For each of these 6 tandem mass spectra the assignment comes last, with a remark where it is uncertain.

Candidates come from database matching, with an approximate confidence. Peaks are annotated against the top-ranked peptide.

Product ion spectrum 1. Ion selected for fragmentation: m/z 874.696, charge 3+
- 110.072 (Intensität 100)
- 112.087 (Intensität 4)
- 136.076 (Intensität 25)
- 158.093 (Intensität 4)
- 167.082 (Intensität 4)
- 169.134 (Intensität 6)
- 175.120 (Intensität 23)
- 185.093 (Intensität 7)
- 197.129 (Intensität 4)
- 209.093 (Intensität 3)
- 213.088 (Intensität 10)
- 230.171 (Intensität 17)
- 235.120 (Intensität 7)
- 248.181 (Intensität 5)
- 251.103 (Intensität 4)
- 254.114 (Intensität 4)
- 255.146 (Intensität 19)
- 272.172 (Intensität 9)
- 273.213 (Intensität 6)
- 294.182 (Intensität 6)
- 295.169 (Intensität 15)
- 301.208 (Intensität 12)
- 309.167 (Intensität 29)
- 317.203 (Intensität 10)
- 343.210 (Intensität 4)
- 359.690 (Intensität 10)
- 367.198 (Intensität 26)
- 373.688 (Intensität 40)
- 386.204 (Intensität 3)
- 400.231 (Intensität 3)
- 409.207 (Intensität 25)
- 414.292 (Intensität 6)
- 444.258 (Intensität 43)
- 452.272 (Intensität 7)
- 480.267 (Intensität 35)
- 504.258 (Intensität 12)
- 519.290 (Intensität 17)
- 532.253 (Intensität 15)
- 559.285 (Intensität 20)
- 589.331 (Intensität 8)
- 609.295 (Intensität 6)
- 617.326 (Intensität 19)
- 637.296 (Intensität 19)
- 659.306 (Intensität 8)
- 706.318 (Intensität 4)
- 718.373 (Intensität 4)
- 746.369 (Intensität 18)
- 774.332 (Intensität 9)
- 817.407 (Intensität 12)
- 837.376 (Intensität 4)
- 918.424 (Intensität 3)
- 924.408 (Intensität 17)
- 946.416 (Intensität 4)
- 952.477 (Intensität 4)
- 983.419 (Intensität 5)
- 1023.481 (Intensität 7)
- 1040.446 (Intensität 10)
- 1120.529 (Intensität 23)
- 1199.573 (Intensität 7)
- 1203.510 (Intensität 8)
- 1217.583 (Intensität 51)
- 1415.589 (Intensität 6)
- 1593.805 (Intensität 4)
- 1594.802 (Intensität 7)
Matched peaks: immonium H (110.072) | immonium R-NH3 (112.087) | immonium Y (136.076) | y(1)-NH3 (158.093) | int PS-H2O (167.082) | y(1) (175.120) | int PS (185.093) | int PD (213.088) | intact tag (230.171) | int SY (251.103) | b(3)^2 (309.167) | b(1) (317.203) | b(4)^2 (373.688) | b(5)^2 (409.207) | a(2) (452.272) | b(2) (480.267) | a(3) (589.331) | b(3) (617.326) | y(5) (637.296) | y(6)-H3PO4 (706.318) | a(4) (718.373) | b(4) (746.369) | b(5) (817.407) | y(9)-H3PO4 (983.419) | y(10)-H3PO4 (1040.446) | y(11)-H3PO4 (1203.510) | y(13)-H3PO4 (1415.589)
Peptide: (tmt)-SYHEAYEPDYGGGYS(ph)PSYDR
Estimated probability: 98%

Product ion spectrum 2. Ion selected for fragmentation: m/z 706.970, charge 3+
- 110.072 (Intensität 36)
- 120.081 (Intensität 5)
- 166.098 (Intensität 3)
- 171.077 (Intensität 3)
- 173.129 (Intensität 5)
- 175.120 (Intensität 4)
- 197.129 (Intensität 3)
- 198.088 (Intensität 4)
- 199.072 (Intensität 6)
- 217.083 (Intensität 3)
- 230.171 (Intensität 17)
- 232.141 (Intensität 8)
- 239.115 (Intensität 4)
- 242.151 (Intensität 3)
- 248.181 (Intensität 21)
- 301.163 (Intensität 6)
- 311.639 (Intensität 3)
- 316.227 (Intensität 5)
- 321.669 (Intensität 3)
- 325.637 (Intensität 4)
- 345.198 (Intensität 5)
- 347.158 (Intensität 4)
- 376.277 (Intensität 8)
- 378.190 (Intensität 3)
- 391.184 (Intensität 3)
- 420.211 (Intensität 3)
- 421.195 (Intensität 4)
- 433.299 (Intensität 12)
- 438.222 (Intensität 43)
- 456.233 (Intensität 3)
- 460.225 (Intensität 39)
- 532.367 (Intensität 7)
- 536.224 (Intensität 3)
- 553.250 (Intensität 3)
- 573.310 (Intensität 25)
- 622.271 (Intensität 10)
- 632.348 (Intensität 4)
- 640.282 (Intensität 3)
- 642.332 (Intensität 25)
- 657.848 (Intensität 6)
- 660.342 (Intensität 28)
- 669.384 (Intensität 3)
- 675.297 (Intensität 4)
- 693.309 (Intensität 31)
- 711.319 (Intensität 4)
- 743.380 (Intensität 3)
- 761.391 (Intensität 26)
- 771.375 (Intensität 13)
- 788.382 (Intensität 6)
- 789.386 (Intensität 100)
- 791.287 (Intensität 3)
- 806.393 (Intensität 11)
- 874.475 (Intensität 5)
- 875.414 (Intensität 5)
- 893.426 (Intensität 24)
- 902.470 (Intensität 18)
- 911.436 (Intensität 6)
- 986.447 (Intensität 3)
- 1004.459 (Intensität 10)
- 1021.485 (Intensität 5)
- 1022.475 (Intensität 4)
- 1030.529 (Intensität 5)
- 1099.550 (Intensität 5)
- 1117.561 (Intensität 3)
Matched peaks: immonium H (110.072) | y(1) (175.120) | int SE-H2O (199.072) | int SE (217.083) | intact tag (230.171) | y(2) (232.141) | int IQ (242.151) | y(3)-H3PO4 (301.163) | b(1) (345.198) | y(4)-H3PO4 (438.222) | b(2) (460.225) | y(5)-H3PO4 (553.250) | b(3) (573.310) | a(4) (632.348) | b(4)-H2O (642.332) | b(4) (660.342) | a(5) (761.391) | b(5)-H2O (771.375) | b(5) (789.386) | y(7)-H3PO4 (791.287) | a(6) (874.475) | b(6) (902.470) | b(7) (1030.529) | b(8)-H2O (1099.550) | b(8) (1117.561)
Peptide: (tmt)-DDISEIQSLAS(ph)DHS(ph)GR
Estimated probability: 55%
Other possibilities: (tmt)-DDISEIQS(ph)LASDHS(ph)GR, 45%
The peaks do not settle the modification site.

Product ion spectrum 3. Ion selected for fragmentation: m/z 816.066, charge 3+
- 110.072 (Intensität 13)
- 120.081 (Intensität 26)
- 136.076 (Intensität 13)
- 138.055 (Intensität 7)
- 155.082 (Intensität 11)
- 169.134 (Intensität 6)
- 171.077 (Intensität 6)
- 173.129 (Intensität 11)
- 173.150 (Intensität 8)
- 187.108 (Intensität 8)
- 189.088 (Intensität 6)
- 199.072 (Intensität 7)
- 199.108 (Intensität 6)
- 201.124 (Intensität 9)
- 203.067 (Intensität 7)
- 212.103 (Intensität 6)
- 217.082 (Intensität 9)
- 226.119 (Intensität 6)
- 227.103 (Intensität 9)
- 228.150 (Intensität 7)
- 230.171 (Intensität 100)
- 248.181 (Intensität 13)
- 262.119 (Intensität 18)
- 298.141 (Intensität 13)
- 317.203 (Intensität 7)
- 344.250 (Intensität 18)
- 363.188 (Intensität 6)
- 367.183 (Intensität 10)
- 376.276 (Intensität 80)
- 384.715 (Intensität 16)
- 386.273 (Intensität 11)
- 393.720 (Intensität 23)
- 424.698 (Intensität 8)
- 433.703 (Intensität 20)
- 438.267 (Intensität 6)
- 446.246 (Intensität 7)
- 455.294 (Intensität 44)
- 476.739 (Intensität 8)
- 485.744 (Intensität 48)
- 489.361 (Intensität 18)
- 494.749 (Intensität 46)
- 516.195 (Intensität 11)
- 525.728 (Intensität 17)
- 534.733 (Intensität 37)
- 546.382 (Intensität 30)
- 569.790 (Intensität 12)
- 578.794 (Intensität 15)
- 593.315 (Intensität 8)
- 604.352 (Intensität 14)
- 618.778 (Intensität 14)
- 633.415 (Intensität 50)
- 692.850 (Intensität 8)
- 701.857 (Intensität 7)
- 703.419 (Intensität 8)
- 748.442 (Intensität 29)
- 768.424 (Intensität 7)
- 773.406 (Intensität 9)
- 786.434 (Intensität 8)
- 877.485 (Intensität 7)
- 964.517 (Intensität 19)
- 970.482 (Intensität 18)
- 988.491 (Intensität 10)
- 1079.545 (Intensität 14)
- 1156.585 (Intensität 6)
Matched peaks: int SL-CO (173.129) | int VS (187.108) | int TD-CO (189.088) | int TD-H2O (199.072) | int PT (199.108) | int SL (201.124) | int DS (203.067) | int TD (217.082) | b(2)-H3PO4^2 (228.150) | intact tag (230.171) | b(4)-H2O^2 (367.183) | y(1) (376.276) | b(5)-H3PO4^2 (384.715) | b(1) (386.273) | b(5)-H2O^2 (424.698) | b(5)^2 (433.703) | b(2)-H3PO4 (455.294) | b(7)-H3PO4^2 (485.744) | y(2) (489.361) | int PTDSD (516.195) | b(7)-H2O^2 (525.728) | b(7)^2 (534.733) | y(3) (546.382) | b(9)-H3PO4^2 (578.794) | b(9)-H2O^2 (618.778) | y(4) (633.415) | b(11)-H3PO4^2 (692.850) | y(5) (748.442) | b(5)-H3PO4 (768.424) | y(6) (877.485) | y(7) (964.517) | b(7)-H3PO4 (970.482) | y(8) (1079.545) | b(9)-H3PO4 (1156.585)
Peptide: (tmt)-RS(ph)PTDSDVSLDSEDSGLK(tmt)
Estimated probability: 95%

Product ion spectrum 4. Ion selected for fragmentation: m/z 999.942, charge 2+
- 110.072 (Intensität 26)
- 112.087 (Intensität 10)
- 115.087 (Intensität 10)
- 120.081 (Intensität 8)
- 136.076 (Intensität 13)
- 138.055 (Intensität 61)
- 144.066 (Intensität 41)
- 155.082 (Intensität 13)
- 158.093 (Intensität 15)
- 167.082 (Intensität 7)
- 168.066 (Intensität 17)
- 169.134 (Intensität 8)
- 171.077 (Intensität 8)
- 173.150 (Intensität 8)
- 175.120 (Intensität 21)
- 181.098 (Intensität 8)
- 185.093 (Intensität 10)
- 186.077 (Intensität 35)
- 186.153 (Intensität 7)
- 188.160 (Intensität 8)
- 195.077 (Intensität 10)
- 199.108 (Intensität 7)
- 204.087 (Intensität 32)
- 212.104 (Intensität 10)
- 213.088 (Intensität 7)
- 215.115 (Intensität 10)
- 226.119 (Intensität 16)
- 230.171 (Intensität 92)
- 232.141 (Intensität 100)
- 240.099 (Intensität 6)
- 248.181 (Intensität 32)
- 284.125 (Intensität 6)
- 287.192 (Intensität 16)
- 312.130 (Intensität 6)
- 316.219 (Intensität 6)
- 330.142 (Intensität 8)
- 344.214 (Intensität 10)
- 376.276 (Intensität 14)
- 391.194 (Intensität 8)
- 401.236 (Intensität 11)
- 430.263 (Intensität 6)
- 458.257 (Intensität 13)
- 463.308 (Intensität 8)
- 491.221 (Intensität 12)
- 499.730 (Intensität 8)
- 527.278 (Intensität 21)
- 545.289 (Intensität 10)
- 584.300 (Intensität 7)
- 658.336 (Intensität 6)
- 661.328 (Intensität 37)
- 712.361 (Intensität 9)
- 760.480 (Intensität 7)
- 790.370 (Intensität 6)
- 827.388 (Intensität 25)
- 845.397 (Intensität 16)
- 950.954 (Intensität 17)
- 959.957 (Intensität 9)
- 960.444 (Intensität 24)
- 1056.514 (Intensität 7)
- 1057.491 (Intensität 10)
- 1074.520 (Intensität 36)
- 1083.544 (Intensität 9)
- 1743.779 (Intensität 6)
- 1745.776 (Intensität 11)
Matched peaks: immonium R-NH3 (112.087) | y(1)-NH3 (158.093) | y(1) (175.120) | y(2)-NH3 (215.115) | intact tag (230.171) | y(2) (232.141) | b(1) (287.192) | a(2) (316.219) | y(3)-NH3 (330.142) | b(2) (344.214) | b(3) (401.236) | a(4) (430.263) | b(4) (458.257) | y(5) (491.221) | b(5)-H3PO4 (527.278) | b(6)-H3PO4 (584.300) | y(7) (661.328) | b(7)-H3PO4 (712.361) | y(8) (790.370) | b(8)-H3PO4 (827.388) | p-H3PO4^2 (950.954) | y(11)-H2O (1056.514) | y(11)-NH3 (1057.491) | y(11) (1074.520)
Peptide: (tmt)-GGGGS(ph)GQDNGLEGLGSDGR
Estimated probability: 99%

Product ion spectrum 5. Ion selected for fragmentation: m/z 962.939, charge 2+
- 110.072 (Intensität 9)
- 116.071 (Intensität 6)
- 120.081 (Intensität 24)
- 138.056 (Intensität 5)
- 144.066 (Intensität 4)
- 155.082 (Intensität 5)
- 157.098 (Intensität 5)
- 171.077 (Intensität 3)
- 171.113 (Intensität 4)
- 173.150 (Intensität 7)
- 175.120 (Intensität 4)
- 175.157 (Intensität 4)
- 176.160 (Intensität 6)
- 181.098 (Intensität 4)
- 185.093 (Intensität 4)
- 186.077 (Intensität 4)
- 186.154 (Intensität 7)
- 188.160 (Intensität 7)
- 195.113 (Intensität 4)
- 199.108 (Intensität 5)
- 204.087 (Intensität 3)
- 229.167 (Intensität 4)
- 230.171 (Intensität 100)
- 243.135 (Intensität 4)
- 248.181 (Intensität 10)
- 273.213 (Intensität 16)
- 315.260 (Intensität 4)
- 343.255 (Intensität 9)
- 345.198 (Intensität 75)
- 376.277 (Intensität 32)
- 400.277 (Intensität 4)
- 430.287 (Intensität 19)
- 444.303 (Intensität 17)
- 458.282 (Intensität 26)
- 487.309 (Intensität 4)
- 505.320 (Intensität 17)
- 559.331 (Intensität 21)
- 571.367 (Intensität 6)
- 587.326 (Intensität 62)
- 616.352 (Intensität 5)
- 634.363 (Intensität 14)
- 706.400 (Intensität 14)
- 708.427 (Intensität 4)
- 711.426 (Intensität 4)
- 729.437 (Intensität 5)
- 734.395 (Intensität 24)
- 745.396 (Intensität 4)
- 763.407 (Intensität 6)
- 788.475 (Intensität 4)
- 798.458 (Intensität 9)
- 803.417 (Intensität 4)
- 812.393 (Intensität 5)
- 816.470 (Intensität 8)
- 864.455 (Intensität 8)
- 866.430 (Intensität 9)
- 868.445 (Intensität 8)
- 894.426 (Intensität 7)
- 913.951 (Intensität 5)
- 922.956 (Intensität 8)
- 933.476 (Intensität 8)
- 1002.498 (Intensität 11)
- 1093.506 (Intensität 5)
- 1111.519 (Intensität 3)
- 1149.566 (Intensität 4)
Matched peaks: immonium F (120.081) | intact tag (230.171) | int LE (243.135) | b(1) (345.198) | y(1) (376.277) | a(2) (430.287) | b(2) (458.282) | y(2)-H2O (487.309) | y(2) (505.320) | a(3) (559.331) | b(3) (587.326) | y(3)-H2O (616.352) | y(3) (634.363) | a(4) (706.400) | b(4) (734.395) | y(4)-H2O (745.396) | y(4) (763.407) | y(5) (864.455) | a(5) (866.430) | b(5) (894.426) | p-H3PO4^2 (913.951) | y(6)-H3PO4 (933.476) | y(7)-H3PO4 (1093.506)
Peptide: (tmt)-DLEFC(cam)S(ph)TEEEK(tmt)
Estimated probability: 95%

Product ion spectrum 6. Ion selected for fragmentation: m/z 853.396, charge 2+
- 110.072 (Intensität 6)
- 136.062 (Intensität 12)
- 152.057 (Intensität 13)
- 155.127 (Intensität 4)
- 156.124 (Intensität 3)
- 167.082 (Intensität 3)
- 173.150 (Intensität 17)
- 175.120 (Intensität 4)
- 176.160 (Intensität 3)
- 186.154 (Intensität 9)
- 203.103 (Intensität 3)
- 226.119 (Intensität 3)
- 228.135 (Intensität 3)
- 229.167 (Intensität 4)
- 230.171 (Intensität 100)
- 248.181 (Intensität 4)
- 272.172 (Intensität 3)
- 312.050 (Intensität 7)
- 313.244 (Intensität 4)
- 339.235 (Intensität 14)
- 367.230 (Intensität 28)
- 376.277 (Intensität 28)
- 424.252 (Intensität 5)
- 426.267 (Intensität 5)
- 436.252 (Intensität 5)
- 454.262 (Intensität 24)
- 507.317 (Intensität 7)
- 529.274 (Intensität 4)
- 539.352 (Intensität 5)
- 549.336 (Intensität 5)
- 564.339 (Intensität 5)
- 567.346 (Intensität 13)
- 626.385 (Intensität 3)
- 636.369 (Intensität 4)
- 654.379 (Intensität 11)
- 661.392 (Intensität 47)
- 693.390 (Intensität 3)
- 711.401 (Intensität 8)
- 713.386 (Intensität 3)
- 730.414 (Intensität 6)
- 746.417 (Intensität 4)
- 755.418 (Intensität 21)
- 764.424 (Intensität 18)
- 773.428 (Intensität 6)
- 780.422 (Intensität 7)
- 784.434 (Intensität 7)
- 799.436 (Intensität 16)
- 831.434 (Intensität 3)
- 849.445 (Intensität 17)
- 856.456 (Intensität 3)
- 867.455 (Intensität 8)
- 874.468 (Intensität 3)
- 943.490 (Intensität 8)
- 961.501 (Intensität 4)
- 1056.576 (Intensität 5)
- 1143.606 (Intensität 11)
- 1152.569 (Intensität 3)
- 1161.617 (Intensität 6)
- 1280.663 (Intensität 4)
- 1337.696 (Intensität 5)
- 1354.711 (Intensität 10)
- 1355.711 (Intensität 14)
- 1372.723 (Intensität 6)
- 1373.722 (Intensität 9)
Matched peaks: immonium H (110.072) | intact tag (230.171) | a(1) (339.235) | b(1) (367.230) | y(1) (376.277) | a(2) (426.267) | b(2)-H2O (436.252) | b(2) (454.262) | y(2) (507.317) | a(3) (539.352) | b(3)-H2O (549.336) | y(3) (564.339) | b(3) (567.346) | a(4) (626.385) | b(4)-H2O (636.369) | b(4) (654.379) | y(4) (661.392) | b(5)-H2O (693.390) | b(5) (711.401) | y(5)-H3PO4 (730.414) | b(6)-H3PO4 (780.422)
Peptide: (tmt)-HSLSGS(ph)S(ph)PGMK(tmt)
Estimated probability: 85%
Other possibilities: (tmt)-HSLS(ph)GSS(ph)PGMK(tmt), 10%
The peaks do not settle the modification site.

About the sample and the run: The sample derives from Mus musculus. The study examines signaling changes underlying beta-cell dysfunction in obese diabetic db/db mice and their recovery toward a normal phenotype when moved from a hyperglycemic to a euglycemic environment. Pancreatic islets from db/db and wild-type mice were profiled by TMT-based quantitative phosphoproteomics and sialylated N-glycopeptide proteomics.